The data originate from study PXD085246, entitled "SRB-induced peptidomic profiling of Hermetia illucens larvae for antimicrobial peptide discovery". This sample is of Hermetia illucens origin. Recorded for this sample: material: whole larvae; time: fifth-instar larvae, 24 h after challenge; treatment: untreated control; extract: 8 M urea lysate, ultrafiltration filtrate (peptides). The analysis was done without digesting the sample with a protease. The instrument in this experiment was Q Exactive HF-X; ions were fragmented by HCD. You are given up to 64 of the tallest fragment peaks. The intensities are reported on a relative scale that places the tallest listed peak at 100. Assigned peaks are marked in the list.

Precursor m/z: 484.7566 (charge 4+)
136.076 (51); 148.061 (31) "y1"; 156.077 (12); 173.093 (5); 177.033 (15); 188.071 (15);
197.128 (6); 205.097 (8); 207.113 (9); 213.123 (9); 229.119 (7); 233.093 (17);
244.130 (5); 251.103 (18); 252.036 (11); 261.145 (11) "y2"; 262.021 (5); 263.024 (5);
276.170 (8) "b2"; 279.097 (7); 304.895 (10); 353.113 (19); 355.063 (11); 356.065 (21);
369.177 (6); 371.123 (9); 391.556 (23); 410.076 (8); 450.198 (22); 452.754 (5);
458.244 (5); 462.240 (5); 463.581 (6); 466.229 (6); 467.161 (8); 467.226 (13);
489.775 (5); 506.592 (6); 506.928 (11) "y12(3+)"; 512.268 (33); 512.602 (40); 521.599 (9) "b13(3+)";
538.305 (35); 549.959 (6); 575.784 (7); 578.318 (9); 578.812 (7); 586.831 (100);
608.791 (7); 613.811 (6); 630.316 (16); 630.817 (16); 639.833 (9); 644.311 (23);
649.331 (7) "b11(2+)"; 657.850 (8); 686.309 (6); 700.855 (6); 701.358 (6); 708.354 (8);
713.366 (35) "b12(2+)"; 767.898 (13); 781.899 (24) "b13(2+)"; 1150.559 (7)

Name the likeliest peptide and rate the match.
FKAAKEEREHAQHLIE [0.99]